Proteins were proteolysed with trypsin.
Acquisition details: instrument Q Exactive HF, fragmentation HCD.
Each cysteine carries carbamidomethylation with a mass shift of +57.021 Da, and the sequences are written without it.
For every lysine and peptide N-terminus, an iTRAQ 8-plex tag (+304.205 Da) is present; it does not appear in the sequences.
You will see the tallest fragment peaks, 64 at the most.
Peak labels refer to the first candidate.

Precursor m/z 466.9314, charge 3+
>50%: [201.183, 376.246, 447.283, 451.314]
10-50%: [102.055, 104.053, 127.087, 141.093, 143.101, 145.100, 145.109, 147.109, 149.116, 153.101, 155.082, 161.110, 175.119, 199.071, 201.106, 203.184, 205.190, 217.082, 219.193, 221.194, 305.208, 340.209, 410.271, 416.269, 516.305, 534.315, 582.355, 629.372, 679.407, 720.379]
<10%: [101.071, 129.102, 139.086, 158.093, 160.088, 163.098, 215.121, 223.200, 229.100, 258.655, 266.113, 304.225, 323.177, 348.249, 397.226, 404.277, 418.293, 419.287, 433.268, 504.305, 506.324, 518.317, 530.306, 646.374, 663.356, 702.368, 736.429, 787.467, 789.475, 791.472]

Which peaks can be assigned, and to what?
m/z 102.055: imm E
m/z 104.053: imm M
m/z 305.208: whole tag
m/z 340.209: y3^2+
m/z 348.249: a1
m/z 376.246: b1
m/z 419.287: a2
m/z 447.283: b2
m/z 451.314: y1
m/z 506.324: a3
m/z 516.305: b3-18
m/z 534.315: b3
m/z 582.355: y2
m/z 663.356: b4
m/z 679.407: y3
m/z 702.368: b5-18
m/z 720.379: b5
m/z 736.429: y4

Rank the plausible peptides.
1) AASEGPMK	confident

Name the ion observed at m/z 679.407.
m/z 679.407 is labelled y3, which refers to the last 3 residues (PMK), charge 1+.

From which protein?
Glyceraldehyde-3-phosphate dehydrogenase (MAE_34890, B0JMM6), residues 267 to 274.